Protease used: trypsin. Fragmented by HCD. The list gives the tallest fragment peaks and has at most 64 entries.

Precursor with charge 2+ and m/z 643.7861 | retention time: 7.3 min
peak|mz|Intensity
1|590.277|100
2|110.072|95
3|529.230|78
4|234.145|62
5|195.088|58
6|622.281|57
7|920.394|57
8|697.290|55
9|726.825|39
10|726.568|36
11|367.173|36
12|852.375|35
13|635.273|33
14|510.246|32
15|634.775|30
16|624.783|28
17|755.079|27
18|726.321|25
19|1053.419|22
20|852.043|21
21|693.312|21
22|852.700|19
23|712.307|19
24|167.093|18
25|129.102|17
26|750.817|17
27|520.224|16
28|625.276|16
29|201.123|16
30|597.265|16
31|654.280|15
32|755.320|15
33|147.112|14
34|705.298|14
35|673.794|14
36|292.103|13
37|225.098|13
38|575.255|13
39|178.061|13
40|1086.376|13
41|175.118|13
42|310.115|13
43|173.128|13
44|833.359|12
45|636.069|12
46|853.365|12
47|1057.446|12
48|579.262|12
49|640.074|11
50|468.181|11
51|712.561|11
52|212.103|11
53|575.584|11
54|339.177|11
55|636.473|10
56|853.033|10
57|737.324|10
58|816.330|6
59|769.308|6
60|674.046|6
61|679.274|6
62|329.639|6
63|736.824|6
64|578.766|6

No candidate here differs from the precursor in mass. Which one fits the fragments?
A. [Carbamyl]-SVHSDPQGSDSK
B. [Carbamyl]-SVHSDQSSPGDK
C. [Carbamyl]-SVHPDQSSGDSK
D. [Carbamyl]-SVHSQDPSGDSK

(D)

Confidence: 99%
Ion assignments: 147.112 y1, 234.145 y2, 590.277 y6, 705.298 y7, 833.359 y8, 920.394 y9, 1057.446 y10, 529.230 y10++, 578.766 y11++, 367.173 b3, 697.290 b6, 1053.419 b10, 129.102 y1-H2O, 816.330 y8-NH3, 520.224 y10-H2O++, 212.103 b2-H2O, 679.274 b6-H2O, 339.177 a3, 634.775 precursor-H2O++, 635.273 precursor-NH3++, 225.098 int HS, 468.181 int HSQD, 110.072 imm H